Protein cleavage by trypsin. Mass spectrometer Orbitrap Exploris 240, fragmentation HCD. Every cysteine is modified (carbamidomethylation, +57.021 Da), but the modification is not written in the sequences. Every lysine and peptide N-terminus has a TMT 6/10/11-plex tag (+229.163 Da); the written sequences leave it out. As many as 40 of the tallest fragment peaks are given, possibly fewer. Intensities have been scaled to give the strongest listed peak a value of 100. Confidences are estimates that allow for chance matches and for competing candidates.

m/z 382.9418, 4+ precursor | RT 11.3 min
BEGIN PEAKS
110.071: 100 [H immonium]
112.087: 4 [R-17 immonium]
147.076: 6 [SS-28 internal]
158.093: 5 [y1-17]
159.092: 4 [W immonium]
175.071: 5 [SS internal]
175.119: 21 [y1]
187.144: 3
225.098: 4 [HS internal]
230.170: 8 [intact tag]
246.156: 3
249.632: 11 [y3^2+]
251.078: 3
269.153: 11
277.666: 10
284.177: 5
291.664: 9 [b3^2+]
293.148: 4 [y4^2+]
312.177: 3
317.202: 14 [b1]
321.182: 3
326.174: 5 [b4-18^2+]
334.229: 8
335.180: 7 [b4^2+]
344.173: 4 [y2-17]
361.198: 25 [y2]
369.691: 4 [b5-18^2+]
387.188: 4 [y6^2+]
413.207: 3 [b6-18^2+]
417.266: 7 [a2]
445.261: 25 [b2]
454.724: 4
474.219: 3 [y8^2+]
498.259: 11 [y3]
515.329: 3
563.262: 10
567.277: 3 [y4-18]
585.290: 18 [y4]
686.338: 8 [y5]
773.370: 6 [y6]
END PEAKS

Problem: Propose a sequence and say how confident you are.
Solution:
1. SQHSSSTSHWR: very strong

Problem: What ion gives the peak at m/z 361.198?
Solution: The signal at m/z 361.198 is annotated y2: the last 2 residues (WR), charge 1+.

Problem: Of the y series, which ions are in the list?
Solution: y1, y2, y3, y4, y5, y6 and y8.